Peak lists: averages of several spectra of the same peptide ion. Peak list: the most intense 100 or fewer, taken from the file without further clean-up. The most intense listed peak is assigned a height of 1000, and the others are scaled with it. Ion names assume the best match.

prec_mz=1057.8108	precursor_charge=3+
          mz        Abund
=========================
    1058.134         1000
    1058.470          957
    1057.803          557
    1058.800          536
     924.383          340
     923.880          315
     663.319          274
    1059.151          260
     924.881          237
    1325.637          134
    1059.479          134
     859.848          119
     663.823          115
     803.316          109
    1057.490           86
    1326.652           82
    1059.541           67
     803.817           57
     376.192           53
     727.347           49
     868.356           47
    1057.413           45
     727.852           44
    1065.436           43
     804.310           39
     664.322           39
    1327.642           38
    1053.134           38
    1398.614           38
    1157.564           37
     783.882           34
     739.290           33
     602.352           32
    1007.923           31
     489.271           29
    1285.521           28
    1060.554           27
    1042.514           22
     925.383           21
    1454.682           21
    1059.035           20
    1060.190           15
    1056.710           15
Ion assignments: 376.19 -> y3+ +SNR, 489.27 -> y4+ +I, 602.35 -> y5+ +L, 1042.51 -> y8+ +YYN, 1157.56 -> y9+ +D, 1325.64 -> y11+ +PA, 663.32 -> y11++, 727.35 -> y12++ +Q, 783.88 -> y13++ +L, 803.32 -> b14++, 859.85 -> b15++ +L, 923.88 -> b16++ +Q, 1007.92 -> b18++ +PA, 1065.44 -> b19++ +D, 1285.52 -> b22++ +YYN, 1398.61 -> b24++ +LI, 1057.80 -> prec+++, 663.82 -> y11++ isotope, 664.32 -> y11++ 2nd isotope, 727.85 -> y12++ isotope, 803.82 -> b14++ isotope, 804.31 -> b14++ 2nd isotope, 924.38 -> b16++ isotope, 924.88 -> b16++ 2nd isotope, 925.38 -> b16++ 3rd isotope, 1058.13 -> prec+++ isotope, 1058.47 -> prec+++ 2nd isotope, 1058.80 -> prec+++ 3rd isotope, 1326.65 -> y11+ isotope, 1327.64 -> y11+ 2nd isotope
Best candidate: LPSADHEEGDDFYELQPADYYNLISNR (confidence 0.90)
Modifications: none; Formula: C140H199N35O50; Backbone bonds with an ion: 8 of 26

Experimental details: Sampled organism(s): Zea mays. Ion dissociation was performed by CID.